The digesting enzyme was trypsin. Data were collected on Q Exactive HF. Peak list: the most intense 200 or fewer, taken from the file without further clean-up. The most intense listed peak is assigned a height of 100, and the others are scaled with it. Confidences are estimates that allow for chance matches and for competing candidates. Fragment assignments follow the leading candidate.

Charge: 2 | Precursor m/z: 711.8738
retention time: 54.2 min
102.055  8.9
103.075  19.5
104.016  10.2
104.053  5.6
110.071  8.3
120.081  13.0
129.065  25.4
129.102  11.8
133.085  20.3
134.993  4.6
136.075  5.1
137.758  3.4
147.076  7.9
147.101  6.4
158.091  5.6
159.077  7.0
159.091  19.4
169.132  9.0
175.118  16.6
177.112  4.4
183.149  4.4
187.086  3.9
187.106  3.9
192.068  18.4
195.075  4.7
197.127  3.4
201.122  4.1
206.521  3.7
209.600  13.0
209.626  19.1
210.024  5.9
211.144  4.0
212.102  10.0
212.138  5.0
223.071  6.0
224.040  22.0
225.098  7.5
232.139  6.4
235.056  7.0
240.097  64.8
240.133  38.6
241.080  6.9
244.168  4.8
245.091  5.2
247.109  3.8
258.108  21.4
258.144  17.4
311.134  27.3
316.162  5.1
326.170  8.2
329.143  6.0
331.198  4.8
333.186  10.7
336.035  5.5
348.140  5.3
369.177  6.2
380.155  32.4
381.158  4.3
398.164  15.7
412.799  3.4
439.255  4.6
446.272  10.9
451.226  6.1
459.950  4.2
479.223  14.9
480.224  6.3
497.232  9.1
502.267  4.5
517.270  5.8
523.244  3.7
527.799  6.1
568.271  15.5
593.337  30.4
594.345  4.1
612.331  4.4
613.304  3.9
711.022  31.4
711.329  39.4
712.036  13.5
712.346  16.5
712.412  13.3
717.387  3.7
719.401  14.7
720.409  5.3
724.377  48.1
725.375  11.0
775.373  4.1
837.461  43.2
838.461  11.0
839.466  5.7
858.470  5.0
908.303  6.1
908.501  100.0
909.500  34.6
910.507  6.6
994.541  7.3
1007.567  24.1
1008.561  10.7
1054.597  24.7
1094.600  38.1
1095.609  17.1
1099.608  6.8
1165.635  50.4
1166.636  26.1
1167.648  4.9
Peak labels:
175.118  y1
232.139  y2
333.186  y3
446.272  y4
593.337  y5
724.377  y6
837.461  y7
908.501  y8
1007.567  y9
1094.600  y10
1165.635  y11
258.108  b2
329.143  b3
158.091  y1-NH3
316.162  y3-NH3
240.097  b2-H2O
241.080  b2-NH3
311.134  b3-H2O
398.164  b4-H2O
497.232  b5-H2O
568.271  b6-H2O
102.055  a1
159.077  internal AS
187.106  internal SV
240.133  internal ASV-H2O
258.144  internal ASV
104.053  immonium M
120.081  immonium F
594.345  y5 iso1
725.375  y6 iso1
838.461  y7 iso1
839.466  y7 iso2
909.500  y8 iso1
910.507  y8 iso2
1008.561  y9 iso1
1095.609  y10 iso1
1166.636  y11 iso1
1167.648  y11 iso2
Hits:
- EQASVALMFLTGR, 99%
Modifications: none | Formula: C62H103N17O19S | Neutral mass: 1421.733 Da | Order taken from the database: E1-Q2